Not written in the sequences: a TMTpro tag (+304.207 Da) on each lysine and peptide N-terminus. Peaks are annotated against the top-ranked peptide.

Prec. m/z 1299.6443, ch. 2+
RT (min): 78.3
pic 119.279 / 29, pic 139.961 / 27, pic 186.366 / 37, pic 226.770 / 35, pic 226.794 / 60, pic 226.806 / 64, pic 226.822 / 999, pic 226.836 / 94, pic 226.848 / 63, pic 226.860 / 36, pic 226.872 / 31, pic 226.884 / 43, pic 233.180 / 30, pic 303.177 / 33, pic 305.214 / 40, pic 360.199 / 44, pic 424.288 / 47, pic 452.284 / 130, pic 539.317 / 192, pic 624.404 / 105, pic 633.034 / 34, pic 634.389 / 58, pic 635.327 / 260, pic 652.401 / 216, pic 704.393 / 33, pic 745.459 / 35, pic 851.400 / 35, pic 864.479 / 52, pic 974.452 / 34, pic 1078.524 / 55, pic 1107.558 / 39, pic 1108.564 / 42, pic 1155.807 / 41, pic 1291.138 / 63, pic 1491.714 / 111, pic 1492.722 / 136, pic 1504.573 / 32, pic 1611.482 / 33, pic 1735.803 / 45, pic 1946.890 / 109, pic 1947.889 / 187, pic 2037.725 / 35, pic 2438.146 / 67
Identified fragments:
y5	635.327
b3	652.401
b2	539.317
y17 13C	1947.889
y13 13C	1492.722
b1	452.284
y13	1491.714
y17	1946.890
a3	624.404
precursor-17(2+)	1291.138
b3-18	634.389
y9	1078.524
b5	864.479
a1	424.288
y3	360.199
b7 13C	1108.564
whole tag	305.214
b7	1107.558
y7	851.400
y2	303.177
Peptide call: FSLPDQDGEQVNLTDFQGQR, near certain, 99%
Modified residues: only the fixed ones | Elemental formula: C106[13C]7H173N29[15N]2O39 | Theoretical neutral mass: 2597.2682 Da | Precursor error: +2.2 ppm | Bonds covered: 10 of 19 | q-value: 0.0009 | Precursor neutral mass: 2597.274 Da

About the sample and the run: Proteins were subjected to digestion with trypsin. Measurements were performed with Orbitrap Fusion Lumos as the instrument.